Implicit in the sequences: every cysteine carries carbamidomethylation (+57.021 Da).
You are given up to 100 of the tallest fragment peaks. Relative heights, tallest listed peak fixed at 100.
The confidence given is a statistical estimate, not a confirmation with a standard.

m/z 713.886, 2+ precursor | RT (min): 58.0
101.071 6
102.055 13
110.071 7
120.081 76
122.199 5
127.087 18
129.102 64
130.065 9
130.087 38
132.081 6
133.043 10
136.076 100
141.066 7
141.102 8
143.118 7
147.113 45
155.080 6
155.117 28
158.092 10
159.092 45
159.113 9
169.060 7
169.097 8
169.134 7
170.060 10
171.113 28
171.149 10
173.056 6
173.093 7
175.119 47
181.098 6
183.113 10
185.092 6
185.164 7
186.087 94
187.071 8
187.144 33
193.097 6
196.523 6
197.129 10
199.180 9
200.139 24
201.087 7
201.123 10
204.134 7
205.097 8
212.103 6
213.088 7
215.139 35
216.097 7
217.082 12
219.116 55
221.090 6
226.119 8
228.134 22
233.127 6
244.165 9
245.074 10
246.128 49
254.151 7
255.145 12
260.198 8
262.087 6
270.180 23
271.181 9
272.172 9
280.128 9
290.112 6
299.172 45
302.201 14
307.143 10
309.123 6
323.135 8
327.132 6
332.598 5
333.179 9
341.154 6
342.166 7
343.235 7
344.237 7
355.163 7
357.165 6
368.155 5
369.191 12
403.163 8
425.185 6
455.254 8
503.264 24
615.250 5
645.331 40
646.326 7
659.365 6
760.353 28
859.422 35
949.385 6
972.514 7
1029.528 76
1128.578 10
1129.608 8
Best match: ANLVGIVDSASQPR
Certainty: 0.99
Also possible: n/a
Formula: C60H103N19O21
Calculated monoisotopic mass: 1425.7576 Da
Intensity explained: 28%
Backbone bonds with an ion: 9 of 13
Source protein: Gfo/Idh/MocA-like oxidoreductase N-terminal domain-containing protein (PTTT1_LOCUS42962, A0A8J9TK65)
Protein positions: 45-58
Species: Phaeodactylum tricornutum
Observed mass: 1425.757 Da
Fragment annotation: 186.087: b2 | 1029.528: y10 | 175.119: y1 | 299.172: b3 | 645.331: y6 | 859.422: y8 | 760.353: y7 | 270.180: int. LVG | 255.145: y2-NH3 | 158.092: a2 | 272.172: y2 | 271.181: a3 | 455.254: b5 | 972.514: y9 | 169.060: b2-NH3 | 101.071: immonium Q

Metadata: Sample species: Phaeodactylum tricornutum. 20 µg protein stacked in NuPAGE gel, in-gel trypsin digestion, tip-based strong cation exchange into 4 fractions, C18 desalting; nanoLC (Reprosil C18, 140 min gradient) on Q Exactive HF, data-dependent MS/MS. Conditions of this sample: strain: Pt1 CCMP2561; material: cells; time: 7 days. Digestion of the proteins employed trypsin. Note that the data were acquired on Q Exactive HF with HCD fragmentation.